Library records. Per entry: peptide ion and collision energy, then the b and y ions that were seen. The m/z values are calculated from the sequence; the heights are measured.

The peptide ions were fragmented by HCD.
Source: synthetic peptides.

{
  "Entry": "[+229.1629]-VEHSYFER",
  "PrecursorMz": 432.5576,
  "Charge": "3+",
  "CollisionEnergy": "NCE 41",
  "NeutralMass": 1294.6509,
  "masses": [175.119, 226.119, 298.174, 304.162, 329.239, 341.690, 451.230, 458.281, 595.340, 614.293, 682.372, 701.325, 838.384, 967.427],
  "heights": [330, 20, 110, 70, 509, 30, 240, 999, 50, 150, 20, 210, 10, 10],
  "assignment": ["y1", "y3 2+", "b3 2+", "y2", "b1", "b4 2+", "y3", "b2", "b3", "y4", "b4", "y5", "y6", "y7"]
}

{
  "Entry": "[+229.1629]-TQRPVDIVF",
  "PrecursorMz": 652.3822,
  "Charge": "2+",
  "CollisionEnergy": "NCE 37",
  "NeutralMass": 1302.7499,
  "masses": [166.086, 265.155, 331.218, 406.253, 459.276, 463.766, 520.309, 569.843, 615.378, 926.526, 973.547, 1039.610, 1138.678],
  "heights": [50, 30, 20, 20, 30, 999, 160, 120, 30, 160, 20, 50, 10],
  "assignment": ["y1", "y2", "b1", "b5 2+", "b2", "b6 2+", "b7 2+", "b8 2+", "b3", "b6", "y8", "b7", "b8"]
}

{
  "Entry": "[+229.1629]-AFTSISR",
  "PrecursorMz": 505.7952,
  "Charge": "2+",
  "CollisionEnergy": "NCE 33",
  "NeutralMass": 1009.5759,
  "masses": [175.119, 262.151, 301.207, 375.235, 448.276, 462.267, 549.323, 563.315, 636.355, 710.383, 749.440, 836.472],
  "heights": [999, 96, 337, 48, 169, 72, 156, 120, 759, 289, 433, 373],
  "assignment": ["y1", "y2", "b1", "y3", "b2", "y4", "b3", "y5", "b4", "y6", "b5", "b6"]
}

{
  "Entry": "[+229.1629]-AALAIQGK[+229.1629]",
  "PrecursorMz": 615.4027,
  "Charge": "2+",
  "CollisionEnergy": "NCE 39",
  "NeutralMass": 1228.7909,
  "masses": [301.207, 372.244, 373.242, 376.276, 433.297, 485.328, 556.366, 561.356, 669.450, 674.440, 745.477, 797.508, 858.561, 929.598],
  "heights": [659, 879, 140, 270, 490, 689, 999, 529, 440, 320, 380, 110, 220, 150],
  "assignment": ["b1", "b2", "y5 2+", "y1", "y2", "b3", "b4", "y3", "b5", "y4", "y5", "b6", "y6", "y7"]
}

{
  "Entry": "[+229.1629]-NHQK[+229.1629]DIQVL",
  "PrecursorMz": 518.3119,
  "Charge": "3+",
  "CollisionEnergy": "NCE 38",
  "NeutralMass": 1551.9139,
  "masses": [132.102, 231.170, 241.140, 305.169, 344.213, 481.272, 483.798, 541.311, 597.853, 609.331, 661.883],
  "heights": [64, 77, 77, 128, 115, 179, 90, 999, 307, 26, 295],
  "assignment": ["y1", "y2", "b2 2+", "b3 2+", "b1", "b2", "b4 2+", "b5 2+", "b6 2+", "b3", "b7 2+"]
}

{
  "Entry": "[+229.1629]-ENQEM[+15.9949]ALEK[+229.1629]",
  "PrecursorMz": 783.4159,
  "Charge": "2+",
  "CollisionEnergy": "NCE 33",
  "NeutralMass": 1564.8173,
  "masses": [359.213, 376.276, 473.256, 505.318, 601.314, 618.402, 689.440, 730.357, 836.475, 877.392, 948.429, 965.518, 1061.513, 1190.556, 1207.619],
  "heights": [699, 999, 320, 470, 350, 320, 450, 559, 110, 90, 120, 90, 100, 160, 140],
  "assignment": ["b1", "y1", "b2", "y2", "b3", "y3", "y4", "b4", "y5", "b5", "b6", "y6", "b7", "b8", "y8"]
}

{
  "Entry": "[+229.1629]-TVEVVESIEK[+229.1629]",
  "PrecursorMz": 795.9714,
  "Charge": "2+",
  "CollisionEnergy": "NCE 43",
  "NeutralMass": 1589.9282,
  "masses": [331.218, 376.276, 430.286, 505.318, 559.329, 618.402, 658.397, 705.434, 757.466, 834.477, 886.508, 933.545, 973.540, 1032.614, 1161.656, 1215.667, 1260.725],
  "heights": [539, 559, 290, 250, 999, 90, 509, 200, 240, 180, 210, 140, 110, 50, 40, 20, 30],
  "assignment": ["b1", "y1", "b2", "y2", "b3", "y3", "b4", "y4", "b5", "y5", "b6", "y6", "b7", "y7", "y8", "b9", "y9"]
}

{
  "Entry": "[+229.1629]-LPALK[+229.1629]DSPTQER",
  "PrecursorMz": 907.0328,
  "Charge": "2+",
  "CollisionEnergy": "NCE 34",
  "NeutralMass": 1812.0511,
  "masses": [175.119, 304.162, 343.254, 432.220, 440.307, 511.344, 533.268, 548.860, 595.322, 624.428, 630.321, 651.864, 691.426, 717.353, 735.909, 755.456, 819.977, 832.380, 981.686, 1096.713, 1183.745, 1189.637, 1302.721, 1373.759, 1470.811, 1638.947],
  "heights": [270, 30, 569, 30, 30, 80, 30, 50, 20, 60, 120, 20, 10, 999, 350, 70, 10, 90, 30, 210, 20, 60, 40, 40, 569, 50],
  "assignment": ["y1", "y2", "b1", "y3", "b2", "b3", "y4", "b6 2+", "y8 2+", "b4", "y5", "y9 2+", "b9 2+", "y6", "y11 2+", "b10 2+", "b11 2+", "y7", "b5", "b6", "b7", "y8", "y9", "y10", "y11", "b11"]
}

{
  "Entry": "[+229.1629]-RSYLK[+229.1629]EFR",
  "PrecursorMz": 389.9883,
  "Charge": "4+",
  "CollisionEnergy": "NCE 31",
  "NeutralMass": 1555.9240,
  "masses": [175.119, 193.639, 237.155, 318.687, 322.187, 369.574, 375.229, 386.271, 404.748, 412.589, 451.230, 461.290, 461.611, 542.821, 586.337, 618.379],
  "heights": [420, 110, 60, 40, 649, 120, 80, 60, 500, 999, 120, 390, 250, 110, 100, 20],
  "assignment": ["y1", "b1 2+", "b2 2+", "b3 2+", "y2", "b5 3+", "b4 2+", "b1", "y4 2+", "b6 3+", "y3", "y5 2+", "b7 3+", "y6 2+", "y7 2+", "b6 2+"]
}

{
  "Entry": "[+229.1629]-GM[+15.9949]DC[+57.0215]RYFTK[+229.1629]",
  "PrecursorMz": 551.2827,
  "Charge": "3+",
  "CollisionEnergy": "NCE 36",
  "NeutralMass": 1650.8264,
  "masses": [287.192, 376.276, 433.197, 472.282, 477.323, 549.254, 552.297, 609.811, 624.392, 787.455],
  "heights": [23, 80, 11, 11, 126, 115, 999, 34, 103, 92],
  "assignment": ["b1", "y1", "b5 2+", "y5 2+", "y2", "b3", "y6 2+", "y7 2+", "y3", "y4"]
}

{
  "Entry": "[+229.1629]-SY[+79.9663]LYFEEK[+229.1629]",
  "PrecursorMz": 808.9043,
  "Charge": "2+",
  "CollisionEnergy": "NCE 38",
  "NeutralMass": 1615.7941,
  "masses": [317.202, 376.276, 505.318, 560.232, 634.361, 673.316, 781.429, 836.379, 944.493, 983.448, 1057.577, 1112.490, 1241.533, 1300.606],
  "heights": [529, 999, 619, 370, 450, 549, 539, 519, 350, 250, 170, 280, 190, 80],
  "assignment": ["b1", "y1", "y2", "b2", "y3", "b3", "y4", "b4", "y5", "b5", "y6", "b6", "b7", "y7"]
}

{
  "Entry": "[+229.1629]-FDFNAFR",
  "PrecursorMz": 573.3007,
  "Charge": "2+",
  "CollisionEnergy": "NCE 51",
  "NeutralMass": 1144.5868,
  "masses": [175.119, 322.187, 377.239, 393.224, 492.266, 507.267, 639.334, 654.336, 753.377, 769.363],
  "heights": [500, 50, 160, 40, 999, 30, 180, 130, 150, 20],
  "assignment": ["y1", "y2", "b1", "y3", "b2", "y4", "b3", "y5", "b4", "y6"]
}

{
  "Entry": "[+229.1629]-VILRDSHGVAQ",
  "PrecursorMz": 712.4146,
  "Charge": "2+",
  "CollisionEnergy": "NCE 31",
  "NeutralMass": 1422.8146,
  "masses": [147.076, 218.114, 329.239, 374.203, 413.771, 442.323, 457.287, 511.262, 525.817, 548.299, 554.327, 555.407, 598.294, 603.861, 639.380, 826.535, 869.422, 913.567, 982.506, 1050.626, 1095.591, 1107.647, 1206.716, 1277.753],
  "heights": [120, 120, 240, 30, 70, 80, 20, 60, 160, 10, 390, 40, 150, 949, 999, 190, 40, 40, 70, 50, 180, 20, 30, 20],
  "assignment": ["y1", "y2", "b1", "y4", "b5 2+", "b2", "b6 2+", "y5", "b7 2+", "y10 2+", "b8 2+", "b3", "y6", "b9 2+", "b10 2+", "b5", "y8", "b6", "y9", "b7", "y10", "b8", "b9", "b10"]
}